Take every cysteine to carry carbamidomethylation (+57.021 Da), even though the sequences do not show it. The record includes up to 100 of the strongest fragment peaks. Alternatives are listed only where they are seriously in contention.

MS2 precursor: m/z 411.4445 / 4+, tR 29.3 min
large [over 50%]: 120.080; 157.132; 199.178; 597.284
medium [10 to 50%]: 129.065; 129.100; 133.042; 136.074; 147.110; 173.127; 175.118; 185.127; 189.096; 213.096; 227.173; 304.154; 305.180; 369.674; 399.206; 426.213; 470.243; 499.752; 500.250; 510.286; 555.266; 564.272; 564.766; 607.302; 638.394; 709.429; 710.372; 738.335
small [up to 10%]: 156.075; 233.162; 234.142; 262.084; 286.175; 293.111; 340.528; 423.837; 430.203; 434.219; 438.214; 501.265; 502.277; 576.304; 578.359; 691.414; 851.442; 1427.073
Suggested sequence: ALGGGCEFIMHASHR, 99%
PTMs: only the fixed ones
Elemental formula: C69H107N23O20S2
Calculated mass: 1641.7504 Da
Explained intensity: 41%
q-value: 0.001
Neutral mass: 1641.749 Da
Fragment matches: y1 (175.118) | y3 (399.206) | y4 (470.243) | y5 (607.302) | y5++ (304.154) | y6 (738.335) | y6++ (369.674) | y7++ (426.213) | y8++ (499.752) | y9++ (564.272) | b2 (185.127) | y9-H2O++ (555.266) | a2 (157.132) | imm(F) (120.080) | imm(C(cam)) (133.042) | y8++ iso1 (500.250)

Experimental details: Protease: trypsin. Recorded with HCD fragmentation (instrument: Orbitrap Exploris 480).